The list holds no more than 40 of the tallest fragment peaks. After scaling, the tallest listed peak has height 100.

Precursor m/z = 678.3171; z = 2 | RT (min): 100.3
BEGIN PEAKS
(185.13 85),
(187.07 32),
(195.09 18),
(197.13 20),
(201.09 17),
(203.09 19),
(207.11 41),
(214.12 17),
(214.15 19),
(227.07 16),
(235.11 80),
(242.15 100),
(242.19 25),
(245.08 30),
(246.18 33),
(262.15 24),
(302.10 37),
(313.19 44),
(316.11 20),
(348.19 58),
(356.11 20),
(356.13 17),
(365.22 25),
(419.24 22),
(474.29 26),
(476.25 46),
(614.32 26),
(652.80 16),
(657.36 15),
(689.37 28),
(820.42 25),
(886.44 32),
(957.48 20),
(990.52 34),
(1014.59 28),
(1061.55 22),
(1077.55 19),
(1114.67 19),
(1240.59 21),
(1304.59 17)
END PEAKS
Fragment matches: 990.52 (y9) | 689.37 (y6) | 820.42 (y7) | 419.24 (y3) | 1061.55 (y10)
Ranked matches: {"M[Oxidation]M[Oxidation]AGIMAAQPFR": "90%"}
Matched intensity: 11%
Bonds covered: 5 of 11
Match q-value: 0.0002
Protein's organism: Chlorobaculum tepidum
Observed mass: 1354.620 Da
Residues the ladder does not order: G4-I5, A7-Q9, P10-R12

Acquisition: The sample was sourced from Chlorobaculum tepidum TLS. Sample details: material: whole cell lysate; time: 40 hours post incubation. Enzyme used for proteolysis: trypsin. Which fragmentation method? HCD.